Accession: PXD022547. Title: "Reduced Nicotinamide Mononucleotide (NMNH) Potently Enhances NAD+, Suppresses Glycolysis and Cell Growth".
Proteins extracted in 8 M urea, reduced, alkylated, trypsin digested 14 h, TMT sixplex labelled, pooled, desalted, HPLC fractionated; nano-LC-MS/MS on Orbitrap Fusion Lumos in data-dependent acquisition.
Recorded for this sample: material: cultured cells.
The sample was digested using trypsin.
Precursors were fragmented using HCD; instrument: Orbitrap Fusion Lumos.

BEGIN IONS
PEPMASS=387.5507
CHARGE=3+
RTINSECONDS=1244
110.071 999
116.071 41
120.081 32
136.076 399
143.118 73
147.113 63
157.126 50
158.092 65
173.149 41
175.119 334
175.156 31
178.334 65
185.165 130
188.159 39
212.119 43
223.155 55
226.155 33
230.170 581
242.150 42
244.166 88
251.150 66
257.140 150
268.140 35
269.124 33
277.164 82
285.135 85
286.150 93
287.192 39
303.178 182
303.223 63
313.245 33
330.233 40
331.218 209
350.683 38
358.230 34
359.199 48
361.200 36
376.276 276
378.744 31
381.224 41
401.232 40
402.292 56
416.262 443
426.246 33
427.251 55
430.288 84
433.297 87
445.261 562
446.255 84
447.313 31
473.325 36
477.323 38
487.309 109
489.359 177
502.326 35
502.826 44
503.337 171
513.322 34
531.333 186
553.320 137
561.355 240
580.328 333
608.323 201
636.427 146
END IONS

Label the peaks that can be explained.
| m/z | ion |
|---|---|
| 110.07 | immonium H |
| 230.17 | cleaved tag |
| 445.26 | b2 |
| 416.26 | y3 |
| 136.08 | immonium Y |
| 175.12 | y1 |
| 580.33 | a3 |
| 331.22 | b1 |
| 608.32 | b3 |
| 303.18 | y2 |
| 553.32 | y4 |
| 286.15 | y2-NH3 |
| 277.16 | y4++ |
| 251.15 | internal HL |
| 158.09 | y1-NH3 |
| 303.22 | a1 |
| 427.25 | b2-H2O |
| 223.16 | internal HL-CO |
| 242.15 | internal LQ |

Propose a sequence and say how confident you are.
  [TMT6plex]-TNYHLQR (very strong, 99%)